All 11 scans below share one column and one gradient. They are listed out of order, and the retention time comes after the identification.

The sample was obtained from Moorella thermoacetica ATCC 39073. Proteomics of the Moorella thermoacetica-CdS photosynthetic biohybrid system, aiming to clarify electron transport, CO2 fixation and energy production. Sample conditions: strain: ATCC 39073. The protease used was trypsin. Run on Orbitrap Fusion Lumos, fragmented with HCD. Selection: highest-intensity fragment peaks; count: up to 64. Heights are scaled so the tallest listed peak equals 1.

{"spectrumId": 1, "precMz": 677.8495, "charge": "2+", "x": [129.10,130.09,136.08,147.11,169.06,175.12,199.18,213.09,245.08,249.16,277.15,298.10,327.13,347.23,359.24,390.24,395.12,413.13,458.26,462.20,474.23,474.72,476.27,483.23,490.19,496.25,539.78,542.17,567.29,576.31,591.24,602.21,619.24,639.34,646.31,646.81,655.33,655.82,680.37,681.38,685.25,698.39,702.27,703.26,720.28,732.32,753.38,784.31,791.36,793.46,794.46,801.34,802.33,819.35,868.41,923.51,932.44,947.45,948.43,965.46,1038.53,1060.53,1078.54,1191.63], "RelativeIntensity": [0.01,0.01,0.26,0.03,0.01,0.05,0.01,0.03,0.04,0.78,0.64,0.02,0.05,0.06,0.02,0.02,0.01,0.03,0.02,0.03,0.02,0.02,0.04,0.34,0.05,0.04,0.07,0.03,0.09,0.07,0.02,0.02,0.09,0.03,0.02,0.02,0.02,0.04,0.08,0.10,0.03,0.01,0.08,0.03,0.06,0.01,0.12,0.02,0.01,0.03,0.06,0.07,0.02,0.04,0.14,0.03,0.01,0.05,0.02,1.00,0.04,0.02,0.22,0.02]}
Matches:
1. YLLPDNYETVK - very high
What each peak is:
- 129.10: y1-H2O
- 130.09: y1-NH3
- 136.08: imm Y
- 147.11: y1
- 213.09: int PD
- 249.16: a2
- 277.15: b2
- 327.13: int PDN
- 347.23: y3
- 390.24: b3
- 458.26: y4-H2O
- 474.23: y8-H2O++
- 474.72: y8-NH3++
- 476.27: y4
- 483.23: y8++
- 490.19: int PDNY
- 539.78: y9++
- 619.24: int PDNYE
- 639.34: y5
- 720.28: int PDNYET
- 753.38: y6
- 868.41: y7
- 947.45: y8-H2O
- 948.43: y8-NH3
- 965.46: y8
- 1060.53: y9-H2O
- 1078.54: y9
- 1191.63: y10
Probable co-eluting peptide: EGEDELLASAYR [z=2] - y1 175.12, y4 496.25, y5 567.29, y6 680.37, y7 793.46
tR = 62.4 min

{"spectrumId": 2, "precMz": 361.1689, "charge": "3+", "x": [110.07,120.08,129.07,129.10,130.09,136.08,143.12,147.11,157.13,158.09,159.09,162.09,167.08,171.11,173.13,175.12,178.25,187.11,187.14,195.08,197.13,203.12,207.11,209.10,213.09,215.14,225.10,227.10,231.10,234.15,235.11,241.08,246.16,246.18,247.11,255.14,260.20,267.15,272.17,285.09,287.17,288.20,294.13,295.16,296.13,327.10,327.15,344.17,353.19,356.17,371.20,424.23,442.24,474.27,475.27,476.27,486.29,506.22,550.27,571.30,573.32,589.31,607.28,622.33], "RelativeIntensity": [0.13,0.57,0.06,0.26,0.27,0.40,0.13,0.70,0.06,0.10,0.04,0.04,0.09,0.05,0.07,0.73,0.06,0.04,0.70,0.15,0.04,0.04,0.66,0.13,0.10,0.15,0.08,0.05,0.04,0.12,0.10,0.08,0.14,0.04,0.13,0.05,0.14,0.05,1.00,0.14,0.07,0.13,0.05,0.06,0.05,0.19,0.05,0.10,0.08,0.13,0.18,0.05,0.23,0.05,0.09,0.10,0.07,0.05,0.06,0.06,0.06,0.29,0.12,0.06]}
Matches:
1. EESFFAHSK - very high
What each peak is:
- 110.07: imm H
- 120.08: imm F
- 129.10: y1-H2O
- 130.09: y1-NH3
- 147.11: y1
- 231.10: a2
- 234.15: y2
- 241.08: b2-H2O
- 295.16: y5++
- 296.13: int AHS
- 353.19: y3-H2O
- 356.17: int FAH
- 371.20: y3
- 424.23: y4-H2O
- 442.24: y4
- 571.30: y5-H2O
- 589.31: y5
tR = 23.5 min

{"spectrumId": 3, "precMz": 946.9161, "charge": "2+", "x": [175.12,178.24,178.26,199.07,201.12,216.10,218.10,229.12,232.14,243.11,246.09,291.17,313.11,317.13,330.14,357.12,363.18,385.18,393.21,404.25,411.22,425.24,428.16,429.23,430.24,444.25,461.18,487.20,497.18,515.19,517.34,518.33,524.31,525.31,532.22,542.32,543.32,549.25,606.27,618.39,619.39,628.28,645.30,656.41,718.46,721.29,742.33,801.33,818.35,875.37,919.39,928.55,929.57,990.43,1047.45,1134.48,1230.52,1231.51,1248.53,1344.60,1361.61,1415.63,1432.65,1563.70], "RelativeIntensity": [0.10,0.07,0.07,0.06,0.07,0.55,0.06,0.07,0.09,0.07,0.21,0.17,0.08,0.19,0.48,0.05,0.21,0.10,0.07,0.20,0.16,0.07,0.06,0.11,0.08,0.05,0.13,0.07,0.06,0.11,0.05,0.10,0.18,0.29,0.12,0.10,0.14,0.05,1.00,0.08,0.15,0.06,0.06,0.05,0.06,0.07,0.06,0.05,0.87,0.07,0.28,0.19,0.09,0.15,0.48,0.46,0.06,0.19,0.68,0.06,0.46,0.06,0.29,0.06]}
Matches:
1. SQNMALNSGATPDGGEMGR - very high
What each peak is:
- 175.12: y1
- 199.07: b2-NH3
- 216.10: b2
- 218.10: int NM-CO
- 232.14: y2
- 243.11: int QN
- 246.09: int NM
- 313.11: b3-NH3
- 317.13: int NMA
- 330.14: b3
- 363.18: y3
- 461.18: b4
- 515.19: b5-NH3
- 532.22: b5
- 549.25: y5
- 606.27: y6
- 628.28: b6-NH3
- 645.30: b6
- 721.29: y7
- 801.33: y8-NH3
- 818.35: y8
- 919.39: y9
- 990.43: y10
- 1047.45: y11
- 1134.48: y12
- 1230.52: y13-H2O
- 1231.51: y13-NH3
- 1248.53: y13
- 1344.60: b14
- 1361.61: y14
- 1415.63: y15-NH3
- 1432.65: y15
- 1563.70: y16
tR = 40.4 min

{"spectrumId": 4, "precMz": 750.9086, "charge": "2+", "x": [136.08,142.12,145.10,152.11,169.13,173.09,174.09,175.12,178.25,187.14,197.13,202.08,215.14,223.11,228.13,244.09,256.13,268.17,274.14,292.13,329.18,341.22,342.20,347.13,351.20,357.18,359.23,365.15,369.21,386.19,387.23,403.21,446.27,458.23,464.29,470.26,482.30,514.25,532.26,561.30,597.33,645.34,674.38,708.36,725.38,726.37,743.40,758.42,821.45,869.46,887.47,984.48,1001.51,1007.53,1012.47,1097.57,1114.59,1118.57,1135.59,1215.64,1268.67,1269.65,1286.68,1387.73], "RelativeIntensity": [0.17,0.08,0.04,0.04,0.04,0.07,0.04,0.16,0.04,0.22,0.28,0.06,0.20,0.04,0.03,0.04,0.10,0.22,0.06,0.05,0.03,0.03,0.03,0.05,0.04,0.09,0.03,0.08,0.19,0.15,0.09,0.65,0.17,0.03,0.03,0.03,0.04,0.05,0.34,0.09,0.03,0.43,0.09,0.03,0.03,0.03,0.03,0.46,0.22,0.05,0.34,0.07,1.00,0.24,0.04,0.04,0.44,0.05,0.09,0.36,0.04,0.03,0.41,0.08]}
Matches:
1. LTATLNELLEPMR - very high
What each peak is:
- 145.10: int TA-CO
- 173.09: int TA
- 175.12: y1
- 187.14: a2
- 197.13: b2-H2O
- 215.14: b2
- 228.13: int LN
- 244.09: int NE
- 256.13: int TAT-H2O
- 268.17: b3-H2O
- 274.14: int TAT
- 329.18: int TLN
- 357.18: int LNE
- 359.23: a4
- 369.21: b4-H2O
- 386.19: y3-NH3
- 387.23: b4
- 403.21: y3
- 458.23: int TLNE
- 470.26: int LNEL
- 482.30: b5-H2O
- 514.25: y4-H2O
- 532.26: y4
- 597.33: b6-NH3
- 645.34: y5
- 725.38: b7-H2O
- 726.37: b7-NH3
- 743.40: b7
- 758.42: y6
- 869.46: y7-H2O
- 887.47: y7
- 984.48: y8-NH3
- 1001.51: y8
- 1097.57: y9-NH3
- 1114.59: y9
- 1215.64: y10
- 1268.67: y11-H2O
- 1269.65: y11-NH3
- 1286.68: y11
- 1387.73: y12
Probable co-eluting peptide: NSYQWFIDTGLR [z=2] - b2 202.08, b3 365.15, y4 446.27, y5 561.30, y6 674.38, y7 821.45, y8 1007.53, y9 1135.59
tR = 94.3 min

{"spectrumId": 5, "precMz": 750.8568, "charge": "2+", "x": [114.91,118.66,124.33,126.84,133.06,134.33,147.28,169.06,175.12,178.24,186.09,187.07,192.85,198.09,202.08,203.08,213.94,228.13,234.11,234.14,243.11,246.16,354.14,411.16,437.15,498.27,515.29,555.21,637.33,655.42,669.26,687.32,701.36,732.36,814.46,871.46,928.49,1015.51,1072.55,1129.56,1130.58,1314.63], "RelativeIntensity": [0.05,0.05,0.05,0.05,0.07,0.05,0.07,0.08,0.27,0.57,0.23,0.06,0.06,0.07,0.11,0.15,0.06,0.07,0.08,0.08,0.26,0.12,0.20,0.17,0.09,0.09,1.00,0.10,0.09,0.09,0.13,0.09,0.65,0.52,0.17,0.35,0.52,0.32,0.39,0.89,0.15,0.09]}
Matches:
1. EGGQGGSGGLGEPATAR - very high
What each peak is:
- 169.06: b2-H2O
- 175.12: y1
- 186.09: int GQ
- 187.07: b2
- 202.08: int GGS
- 228.13: int GGL
- 243.11: int GGQ
- 246.16: y2
- 354.14: b4-H2O
- 411.16: b5-H2O
- 498.27: y5-NH3
- 515.29: y5
- 555.21: b7-H2O
- 669.26: b9-H2O
- 701.36: y7
- 814.46: y8
- 871.46: y9
- 928.49: y10
- 1015.51: y11
- 1072.55: y12
- 1129.56: y13
- 1314.63: y15
tR = 19.0 min

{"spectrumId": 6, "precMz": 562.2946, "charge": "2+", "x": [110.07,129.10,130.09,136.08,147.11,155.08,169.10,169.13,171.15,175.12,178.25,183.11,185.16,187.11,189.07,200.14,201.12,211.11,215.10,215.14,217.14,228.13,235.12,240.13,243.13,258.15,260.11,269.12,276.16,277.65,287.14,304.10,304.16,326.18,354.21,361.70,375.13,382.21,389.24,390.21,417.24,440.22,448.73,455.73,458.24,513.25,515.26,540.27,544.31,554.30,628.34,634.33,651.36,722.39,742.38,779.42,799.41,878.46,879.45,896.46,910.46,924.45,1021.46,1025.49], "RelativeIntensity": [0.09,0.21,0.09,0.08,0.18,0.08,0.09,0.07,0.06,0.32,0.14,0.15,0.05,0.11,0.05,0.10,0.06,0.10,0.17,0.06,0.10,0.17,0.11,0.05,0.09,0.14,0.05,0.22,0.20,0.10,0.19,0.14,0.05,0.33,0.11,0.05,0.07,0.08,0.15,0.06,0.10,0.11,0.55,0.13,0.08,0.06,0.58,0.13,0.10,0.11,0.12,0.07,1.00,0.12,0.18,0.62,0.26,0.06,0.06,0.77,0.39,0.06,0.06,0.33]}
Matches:
1. LNPGNIGGPER - very high
What each peak is:
- 175.12: y1
- 200.14: a2
- 211.11: b2-NH3
- 228.13: b2
- 269.12: int NPG
- 304.16: y2
- 354.21: a4
- 382.21: b4
- 440.22: y4-H2O
- 448.73: y9++
- 458.24: y4
- 515.26: y5
- 628.34: y6
- 742.38: y7
- 799.41: y8
- 896.46: y9
tR = 28.0 min

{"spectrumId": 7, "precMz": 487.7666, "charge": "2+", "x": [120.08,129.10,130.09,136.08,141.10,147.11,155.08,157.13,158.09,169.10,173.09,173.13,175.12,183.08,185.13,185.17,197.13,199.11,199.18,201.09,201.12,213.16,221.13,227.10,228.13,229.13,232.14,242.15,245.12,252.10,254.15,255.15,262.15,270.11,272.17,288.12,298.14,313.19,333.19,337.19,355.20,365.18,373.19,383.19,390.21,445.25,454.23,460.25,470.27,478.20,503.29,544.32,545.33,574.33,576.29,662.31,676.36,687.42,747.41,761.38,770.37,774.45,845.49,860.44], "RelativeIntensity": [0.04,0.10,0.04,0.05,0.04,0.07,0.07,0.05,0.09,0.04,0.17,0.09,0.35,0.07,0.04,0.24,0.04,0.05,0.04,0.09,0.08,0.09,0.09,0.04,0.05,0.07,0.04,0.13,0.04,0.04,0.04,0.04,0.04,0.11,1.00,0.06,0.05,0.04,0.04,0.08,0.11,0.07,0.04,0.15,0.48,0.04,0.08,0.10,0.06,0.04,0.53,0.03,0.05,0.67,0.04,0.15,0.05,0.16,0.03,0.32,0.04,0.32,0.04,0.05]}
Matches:
1. EASLALGASR - very high
What each peak is:
- 157.13: int LA-CO
- 158.09: y1-NH3
- 173.09: a2
- 173.13: int SL-CO
- 175.12: y1
- 183.08: b2-H2O
- 185.13: int LA
- 201.09: b2
- 201.12: int SL
- 242.15: int ALG
- 245.12: y2-NH3
- 262.15: y2
- 270.11: b3-H2O
- 288.12: b3
- 313.19: int ALGA
- 333.19: y3
- 373.19: y4-NH3
- 383.19: b4-H2O
- 390.21: y4
- 454.23: b5-H2O
- 503.29: y5
- 574.33: y6
- 687.42: y7
- 774.45: y8
- 845.49: y9
Probable co-eluting peptide: IVVSDVEGR [z=2] - b2 213.16, y2 232.14, y4 460.25, y6 662.31, y7 761.38, y8 860.44
tR = 28.1 min

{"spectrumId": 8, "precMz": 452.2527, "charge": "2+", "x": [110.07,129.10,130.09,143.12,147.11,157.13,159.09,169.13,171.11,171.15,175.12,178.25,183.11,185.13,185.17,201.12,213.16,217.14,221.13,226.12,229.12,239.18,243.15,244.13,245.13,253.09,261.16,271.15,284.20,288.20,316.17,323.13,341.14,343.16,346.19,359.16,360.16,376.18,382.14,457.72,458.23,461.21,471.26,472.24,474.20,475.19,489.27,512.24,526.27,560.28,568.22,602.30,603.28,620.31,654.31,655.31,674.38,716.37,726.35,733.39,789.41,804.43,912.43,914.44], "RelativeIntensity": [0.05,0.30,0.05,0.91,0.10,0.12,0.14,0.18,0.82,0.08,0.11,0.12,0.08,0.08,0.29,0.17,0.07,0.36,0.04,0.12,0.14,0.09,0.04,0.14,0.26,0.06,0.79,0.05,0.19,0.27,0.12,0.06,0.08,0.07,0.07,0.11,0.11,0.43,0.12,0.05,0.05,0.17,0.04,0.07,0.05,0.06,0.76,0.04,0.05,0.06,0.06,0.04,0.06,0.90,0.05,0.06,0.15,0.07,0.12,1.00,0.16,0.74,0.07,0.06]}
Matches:
1. VALMLDNK - very high
What each peak is:
- 129.10: y1-H2O
- 130.09: y1-NH3
- 143.12: a2
- 147.11: y1
- 157.13: int AL-CO
- 171.11: b2
- 185.13: int AL
- 201.12: int LD-CO
- 217.14: int LM-CO
- 229.12: int LD
- 243.15: y2-H2O
- 244.13: y2-NH3
- 245.13: int LM
- 261.16: y2
- 284.20: b3
- 316.17: int ALM
- 343.16: int LDN
- 359.16: y3-NH3
- 360.16: int MLD
- 376.18: y3
- 471.26: y4-H2O
- 472.24: y4-NH3
- 474.20: int MLDN
- 489.27: y4
- 602.30: y5-H2O
- 603.28: y5-NH3
- 620.31: y5
- 716.37: y6-NH3
- 733.39: y6
- 804.43: y7
Probable co-eluting peptide: DHEWVEVDGNR [z=3] - y1 175.12, b2 253.09, y3 346.19, b3 382.14, y4 461.21, y5 560.28, b4 568.22
tR = 38.2 min

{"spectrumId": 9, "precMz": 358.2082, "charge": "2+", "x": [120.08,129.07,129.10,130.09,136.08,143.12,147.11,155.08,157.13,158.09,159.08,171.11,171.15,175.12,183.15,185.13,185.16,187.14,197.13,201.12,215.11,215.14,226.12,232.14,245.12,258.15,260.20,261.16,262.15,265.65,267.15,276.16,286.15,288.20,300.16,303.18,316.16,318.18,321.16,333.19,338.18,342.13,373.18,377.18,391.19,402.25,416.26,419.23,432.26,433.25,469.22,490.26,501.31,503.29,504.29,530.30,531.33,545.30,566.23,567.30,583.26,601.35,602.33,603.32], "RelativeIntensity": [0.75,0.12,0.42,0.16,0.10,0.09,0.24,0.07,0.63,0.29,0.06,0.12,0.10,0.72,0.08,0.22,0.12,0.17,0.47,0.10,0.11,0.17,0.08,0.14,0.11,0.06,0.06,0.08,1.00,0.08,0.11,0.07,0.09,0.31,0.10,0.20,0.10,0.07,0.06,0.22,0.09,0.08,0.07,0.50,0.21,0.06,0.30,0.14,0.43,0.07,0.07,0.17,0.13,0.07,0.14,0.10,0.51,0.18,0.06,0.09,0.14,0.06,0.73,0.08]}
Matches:
1. LGELAGR - very high
What each peak is:
- 143.12: a2
- 158.09: y1-NH3
- 171.11: b2
- 175.12: y1
- 215.11: y2-NH3
- 232.14: y2
- 286.15: y3-NH3
- 300.16: b3
- 303.18: y3
- 416.26: y4
- 545.30: y5
- 602.33: y6
tR = 18.3 min

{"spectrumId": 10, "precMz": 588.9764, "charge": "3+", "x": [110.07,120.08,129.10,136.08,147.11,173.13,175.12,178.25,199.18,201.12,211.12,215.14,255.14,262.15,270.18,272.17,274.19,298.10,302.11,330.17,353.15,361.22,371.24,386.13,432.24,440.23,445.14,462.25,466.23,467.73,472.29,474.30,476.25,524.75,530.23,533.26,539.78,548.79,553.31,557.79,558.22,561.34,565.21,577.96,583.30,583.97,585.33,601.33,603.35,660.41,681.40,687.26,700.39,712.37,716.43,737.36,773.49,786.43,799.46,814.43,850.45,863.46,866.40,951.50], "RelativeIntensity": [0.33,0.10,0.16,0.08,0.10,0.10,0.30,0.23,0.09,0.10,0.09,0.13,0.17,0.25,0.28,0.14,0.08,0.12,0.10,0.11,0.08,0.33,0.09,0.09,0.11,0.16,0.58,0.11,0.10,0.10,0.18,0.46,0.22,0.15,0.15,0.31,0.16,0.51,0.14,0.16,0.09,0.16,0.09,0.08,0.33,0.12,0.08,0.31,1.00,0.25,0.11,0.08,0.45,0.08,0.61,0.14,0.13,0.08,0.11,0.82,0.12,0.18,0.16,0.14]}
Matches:
1. ARPDIFNHNVETVPR - very high
What each peak is:
- 110.07: imm H
- 120.08: imm F
- 175.12: y1
- 211.12: b2-NH3
- 255.14: y2-NH3
- 272.17: y2
- 330.17: int VET
- 371.24: y3
- 440.23: b4
- 467.73: b8-NH3++
- 472.29: y4
- 476.25: b8++
- 524.75: b9-NH3++
- 533.26: b9++
- 553.31: b5
- 583.30: parent-NH3+++
- 601.33: y5
- 700.39: y6
- 786.43: a7
- 814.43: b7
- 951.50: y8
Probable co-eluting peptide: EGEM[Oxidation]IEIVSR [z=2] - y2 262.15, y3 361.22, y4 474.30, y5 603.35, y6 716.43, y7 863.46
tR = 37.8 min

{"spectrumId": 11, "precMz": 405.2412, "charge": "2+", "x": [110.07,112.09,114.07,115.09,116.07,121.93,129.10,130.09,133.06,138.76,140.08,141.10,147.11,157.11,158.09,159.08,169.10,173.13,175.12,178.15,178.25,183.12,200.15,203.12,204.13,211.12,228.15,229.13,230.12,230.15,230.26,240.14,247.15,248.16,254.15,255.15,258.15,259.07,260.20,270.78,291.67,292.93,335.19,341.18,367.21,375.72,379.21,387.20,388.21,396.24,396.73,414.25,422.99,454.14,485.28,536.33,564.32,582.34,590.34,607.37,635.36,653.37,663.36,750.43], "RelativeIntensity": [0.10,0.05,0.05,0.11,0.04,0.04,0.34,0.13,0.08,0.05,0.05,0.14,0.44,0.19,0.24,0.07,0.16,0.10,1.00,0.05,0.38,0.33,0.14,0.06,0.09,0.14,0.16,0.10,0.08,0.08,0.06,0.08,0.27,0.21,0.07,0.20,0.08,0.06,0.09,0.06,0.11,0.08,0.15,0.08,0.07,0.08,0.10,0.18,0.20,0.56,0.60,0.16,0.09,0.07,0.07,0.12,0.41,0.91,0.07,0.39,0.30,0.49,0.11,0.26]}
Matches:
1. RAPAPAAR - very high
What each peak is:
- 112.09: imm R-NH3
- 141.10: int AP-CO
- 157.11: y1-H2O
- 158.09: y1-NH3
- 169.10: int AP
- 175.12: y1
- 200.15: a2
- 211.12: b2-NH3
- 228.15: b2
- 229.13: y2-NH3
- 240.14: int APA
- 247.15: b5++
- 291.67: y6++
- 379.21: b4-NH3
- 396.24: b4
- 396.73: parent-NH3++
- 414.25: y4
- 485.28: y5
- 536.33: a6
- 564.32: b6
- 582.34: y6
- 607.37: a7
- 635.36: b7
- 653.37: y7
tR = 0.8 min